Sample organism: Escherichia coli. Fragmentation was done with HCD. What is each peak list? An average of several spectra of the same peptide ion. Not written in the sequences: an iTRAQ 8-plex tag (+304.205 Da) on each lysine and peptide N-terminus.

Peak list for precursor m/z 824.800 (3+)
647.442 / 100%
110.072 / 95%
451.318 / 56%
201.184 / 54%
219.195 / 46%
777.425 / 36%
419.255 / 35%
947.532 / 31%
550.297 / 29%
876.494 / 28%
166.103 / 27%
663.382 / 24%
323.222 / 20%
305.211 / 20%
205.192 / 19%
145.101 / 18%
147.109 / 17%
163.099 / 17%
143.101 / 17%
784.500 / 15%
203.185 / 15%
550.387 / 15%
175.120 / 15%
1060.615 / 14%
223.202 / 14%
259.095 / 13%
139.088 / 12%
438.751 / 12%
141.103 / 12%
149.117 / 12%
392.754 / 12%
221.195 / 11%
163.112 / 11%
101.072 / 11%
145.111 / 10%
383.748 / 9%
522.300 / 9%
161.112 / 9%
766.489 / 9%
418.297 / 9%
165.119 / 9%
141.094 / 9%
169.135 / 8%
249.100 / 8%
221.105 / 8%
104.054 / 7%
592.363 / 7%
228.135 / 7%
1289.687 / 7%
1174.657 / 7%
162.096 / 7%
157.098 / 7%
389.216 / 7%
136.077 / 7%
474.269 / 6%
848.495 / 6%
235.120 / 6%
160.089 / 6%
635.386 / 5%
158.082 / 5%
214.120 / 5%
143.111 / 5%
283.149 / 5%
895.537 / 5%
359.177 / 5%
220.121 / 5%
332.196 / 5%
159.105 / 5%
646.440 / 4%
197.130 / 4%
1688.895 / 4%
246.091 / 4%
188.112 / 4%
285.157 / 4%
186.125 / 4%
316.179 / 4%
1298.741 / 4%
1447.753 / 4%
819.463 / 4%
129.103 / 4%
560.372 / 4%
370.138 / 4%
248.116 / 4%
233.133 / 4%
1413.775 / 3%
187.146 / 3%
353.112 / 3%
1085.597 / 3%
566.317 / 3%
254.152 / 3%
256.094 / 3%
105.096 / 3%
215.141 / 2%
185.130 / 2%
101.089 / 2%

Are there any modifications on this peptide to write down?
Yes, the following: deamidation on N9.

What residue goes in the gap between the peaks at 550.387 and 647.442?
The observed gap, 97.055, agrees with the residue mass of proline (P), 97.053.

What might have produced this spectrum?
NMINVALNN(deam)GTLQHPVK (99%)

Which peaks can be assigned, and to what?
y3 = 647.442, immonium H = 110.072, y1 = 451.318, b4 = 777.425, b1 = 419.255, b6 = 947.532, b2 = 550.297, b5 = 876.494, b3 = 663.382, intact tag = 305.211, y4 = 784.500, y2 = 550.387, b7 = 1060.615, y4^2+ = 392.754, immonium Q = 101.072, a2 = 522.300, y4-H2O = 766.489, int. PV-CO = 169.135, immonium M = 104.054, y8^2+ = 592.363, int. IN = 228.135, b9 = 1289.687, b8 = 1174.657, y13^2+ = 848.495, int. HP = 235.120, a3 = 635.386, int. NV = 214.120, y5-NH3 = 895.537, int. MIN = 359.177, int. PV = 197.130, b13 = 1688.895, int. NVA = 285.157, int. NV-CO = 186.125, y9 = 1298.741, b11 = 1447.753, int. TL-CO = 187.146, int. TL = 215.141, int. AL = 185.130